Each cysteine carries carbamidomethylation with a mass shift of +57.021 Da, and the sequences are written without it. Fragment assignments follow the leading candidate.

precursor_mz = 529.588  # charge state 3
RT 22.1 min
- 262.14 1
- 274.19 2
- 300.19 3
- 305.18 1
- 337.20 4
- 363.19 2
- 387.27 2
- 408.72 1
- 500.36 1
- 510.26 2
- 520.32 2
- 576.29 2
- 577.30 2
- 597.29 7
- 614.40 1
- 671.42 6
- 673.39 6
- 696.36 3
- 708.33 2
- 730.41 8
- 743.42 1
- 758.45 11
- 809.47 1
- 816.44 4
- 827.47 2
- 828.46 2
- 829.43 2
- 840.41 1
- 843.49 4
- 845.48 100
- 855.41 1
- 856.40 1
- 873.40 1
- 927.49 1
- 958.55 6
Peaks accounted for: 262.14: y2; 363.19: y3; 510.26: y4; 597.29: y5; 696.36: y6; 840.41: y8; 873.40: b9-H2O
Suggested sequence: FKMPAGDGSVSFTDK, probability 90%
Mods: none
Chemical formula: C70H107N17O23S
Bond coverage: 6 of 14
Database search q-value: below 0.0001
From protein: Glutamate--tRNA ligase (gltX, Q1D8Y1)
Protein's organism: Myxococcus xanthus
Measured neutral mass: 1585.742 Da
Order not fixed by the main ion series: F1-D7, G8-S9, D14-K15
Probable second peptide in the scan: VISSGNLLVR [z=2] - 274.19: y2; 300.19: b3; 387.27: y3; 500.36: y4; 614.40: y5; 671.42: y6; 758.45: y7; 845.48: y8

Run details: The sample was prepared from Myxococcus xanthus DK 1622. The proteins were cleaved with trypsin. Measured on Orbitrap Exploris 480 (HCD).